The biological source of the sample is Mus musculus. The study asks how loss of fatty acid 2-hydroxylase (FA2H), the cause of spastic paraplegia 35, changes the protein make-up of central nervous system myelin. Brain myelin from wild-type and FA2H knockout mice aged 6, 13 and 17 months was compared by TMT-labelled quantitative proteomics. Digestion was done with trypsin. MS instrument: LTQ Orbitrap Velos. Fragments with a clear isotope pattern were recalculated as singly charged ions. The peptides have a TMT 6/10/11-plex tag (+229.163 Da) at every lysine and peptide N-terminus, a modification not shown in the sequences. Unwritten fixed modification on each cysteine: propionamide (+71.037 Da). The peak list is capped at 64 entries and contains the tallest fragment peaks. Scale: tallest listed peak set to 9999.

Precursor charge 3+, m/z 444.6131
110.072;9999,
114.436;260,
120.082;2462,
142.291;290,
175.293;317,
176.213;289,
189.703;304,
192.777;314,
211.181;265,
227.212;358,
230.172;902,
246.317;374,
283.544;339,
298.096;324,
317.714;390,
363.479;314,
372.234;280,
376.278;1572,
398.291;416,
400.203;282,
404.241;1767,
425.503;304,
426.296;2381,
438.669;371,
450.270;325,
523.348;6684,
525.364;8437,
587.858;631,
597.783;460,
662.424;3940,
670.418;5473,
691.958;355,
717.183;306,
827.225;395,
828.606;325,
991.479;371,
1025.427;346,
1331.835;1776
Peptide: PVVHFFK (0.99)
Modifications: only the fixed ones
Monoisotopic mass: 1330.8167 Da
Error: +0.6 ppm
Intensity explained: 83%
Bonds covered: 5 of 6
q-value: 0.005
Order not fixed by the main ion series: P1-V2
Peak labels:
H immonium	110.07
F immonium	120.08
whole tag	230.17
y1	376.28
y4++	404.24
b2	426.30
y2	523.35
b3	525.36
b4	662.42
y3	670.42
parent	1331.84